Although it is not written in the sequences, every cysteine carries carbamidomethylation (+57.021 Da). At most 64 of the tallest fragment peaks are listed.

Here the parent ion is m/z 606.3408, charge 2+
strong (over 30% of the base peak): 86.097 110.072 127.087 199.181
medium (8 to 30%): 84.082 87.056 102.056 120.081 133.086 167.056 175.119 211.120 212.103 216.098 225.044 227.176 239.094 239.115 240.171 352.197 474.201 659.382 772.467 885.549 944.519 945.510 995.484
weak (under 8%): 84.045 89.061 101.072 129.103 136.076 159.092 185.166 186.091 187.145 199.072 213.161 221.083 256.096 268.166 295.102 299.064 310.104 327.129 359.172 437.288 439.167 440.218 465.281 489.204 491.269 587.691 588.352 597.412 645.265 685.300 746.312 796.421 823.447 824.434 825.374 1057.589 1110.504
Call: NPDILATLAQR - 0.99
Mods: none | Elemental formula: C52H90N16O17 | Matched intensity: 31% | Cleavages seen: 6 of 10 | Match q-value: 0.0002
Assignments: imm(Q-NH3) at 84.05 | imm(L/I) at 86.10 | a1 at 87.06 | imm(Q) at 101.07 | y1 at 175.12 | b2 at 212.10 | b3-NH3 at 310.10 | b3 at 327.13 | b4 at 440.22 | y5 at 588.35 | y6 at 659.38 | y7 at 772.47 | y8 at 885.55

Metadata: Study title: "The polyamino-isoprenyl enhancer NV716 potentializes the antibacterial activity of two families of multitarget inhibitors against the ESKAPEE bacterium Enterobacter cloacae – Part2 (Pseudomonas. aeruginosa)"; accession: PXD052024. In terms of species, the sample is from Pseudomonas aeruginosa BWHPSA046. Experimental condition: strain: PAO1; material: total cell lysate; extract: streptavidin enrichment of desthiobiotin-clicked proteins. Proteins were subjected to digestion with trypsin. Instrument for these spectra: Q Exactive Plus. Fragment m/z values are singly charged equivalents where a charge could be assigned, and as recorded otherwise.